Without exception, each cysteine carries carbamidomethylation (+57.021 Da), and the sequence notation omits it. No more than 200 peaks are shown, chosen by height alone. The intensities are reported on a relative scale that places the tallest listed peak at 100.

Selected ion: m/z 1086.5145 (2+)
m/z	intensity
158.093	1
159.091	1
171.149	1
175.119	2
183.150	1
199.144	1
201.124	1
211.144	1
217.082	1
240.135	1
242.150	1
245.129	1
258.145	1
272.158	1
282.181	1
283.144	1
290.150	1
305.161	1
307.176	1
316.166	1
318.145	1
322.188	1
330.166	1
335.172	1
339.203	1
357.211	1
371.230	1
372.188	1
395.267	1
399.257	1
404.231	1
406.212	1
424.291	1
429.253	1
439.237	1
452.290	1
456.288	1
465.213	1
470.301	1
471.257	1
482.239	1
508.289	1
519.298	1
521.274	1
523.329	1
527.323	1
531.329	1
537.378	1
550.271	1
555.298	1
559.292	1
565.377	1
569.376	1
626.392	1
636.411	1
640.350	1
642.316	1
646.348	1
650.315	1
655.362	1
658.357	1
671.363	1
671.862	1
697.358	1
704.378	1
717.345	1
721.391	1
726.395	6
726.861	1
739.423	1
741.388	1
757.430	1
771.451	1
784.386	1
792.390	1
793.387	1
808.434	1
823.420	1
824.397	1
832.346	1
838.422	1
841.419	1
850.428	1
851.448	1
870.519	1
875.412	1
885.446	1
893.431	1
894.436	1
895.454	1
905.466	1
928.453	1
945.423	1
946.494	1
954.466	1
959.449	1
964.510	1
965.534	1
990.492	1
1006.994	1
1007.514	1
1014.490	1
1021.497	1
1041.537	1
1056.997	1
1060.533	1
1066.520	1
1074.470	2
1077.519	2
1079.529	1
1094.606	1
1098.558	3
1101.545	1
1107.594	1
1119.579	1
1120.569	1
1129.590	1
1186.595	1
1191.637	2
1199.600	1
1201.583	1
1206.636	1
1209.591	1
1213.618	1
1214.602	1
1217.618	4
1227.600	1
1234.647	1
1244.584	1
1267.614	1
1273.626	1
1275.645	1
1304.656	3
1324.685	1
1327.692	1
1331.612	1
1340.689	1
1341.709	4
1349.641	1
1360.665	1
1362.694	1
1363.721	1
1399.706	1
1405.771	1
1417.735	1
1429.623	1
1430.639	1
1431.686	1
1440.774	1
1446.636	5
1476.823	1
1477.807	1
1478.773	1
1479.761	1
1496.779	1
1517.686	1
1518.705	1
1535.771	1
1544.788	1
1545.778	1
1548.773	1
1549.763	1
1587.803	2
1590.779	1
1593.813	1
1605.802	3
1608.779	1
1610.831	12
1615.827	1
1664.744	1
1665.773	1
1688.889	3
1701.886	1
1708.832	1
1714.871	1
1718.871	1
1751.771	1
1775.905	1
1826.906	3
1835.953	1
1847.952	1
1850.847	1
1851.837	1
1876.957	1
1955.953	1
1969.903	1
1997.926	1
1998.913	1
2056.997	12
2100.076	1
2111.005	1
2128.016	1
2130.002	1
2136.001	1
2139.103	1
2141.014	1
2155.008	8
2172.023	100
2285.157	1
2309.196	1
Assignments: y(1) +R 175.119; y(2) +F 322.188; y(4) +SV 508.289; y(5) +F 655.362; y(6) +A 726.395; y(7) +D 841.419; y(8) +S 928.453; y(9) +L 1041.537; y(9)^2 521.274; y(10) +G 1098.558; y(11) +E 1227.600; y(12) +L 1340.689; y(13) +R 1496.779; y(14) +N 1610.831; y(16) +TD 1826.906; y(17) +E 1955.953; y(18) +T 2056.997; b(2) +DT 217.082; b(7) 832.346; b(8) +L 945.423; b(9) +E 1074.470; b(11) +GL 1244.584; b(12) +S 1331.612; b(13) +D 1446.636; b(14) +A 1517.686; b(15) +F 1664.744; b(16) +S 1751.771; b(17) +V 1850.847; b(18) +F 1997.926; y(1)-17 158.093; y(2)-17 305.161; y(3)-17 404.231; y(7)-17 824.397; y(11)-18 1209.591; y(13)-18 1478.773; y(13)-17 1479.761; y(14)-17 1593.813; y(15)-17 1708.832; p-18^2 1077.519; p 2172.023; internal-GLS-18 240.135; internal-GLS 258.145; b(17) isotope 1851.837; b(18) isotope 1998.913
Best match: DTETDNRLEGLSDAFSVFR
ID confidence: 90%
Lower-ranked matches: -
Chemical formula: C92H142N26O35
Calculated mass: 2171.0131 Da
Precursor error: +0.6 ppm
Intensity explained: 66%
Species: Enterobacter cloacae
Precursor neutral mass: 2171.014 Da
Stretches of unproven order: T4-D5

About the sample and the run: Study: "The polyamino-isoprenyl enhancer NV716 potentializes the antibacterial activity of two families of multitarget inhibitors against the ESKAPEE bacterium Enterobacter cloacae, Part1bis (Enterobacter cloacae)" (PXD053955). Source organism: Enterobacter cloacae. Recorded for this sample: strain: ATCC 23355; material: cell lysate; extract: streptavidin enrichment of click-labelled proteins. Protease for the digest: trypsin. Acquisition was done on Q Exactive Plus. Fragment peaks have been charge-reduced to 1+ wherever their charge could be determined.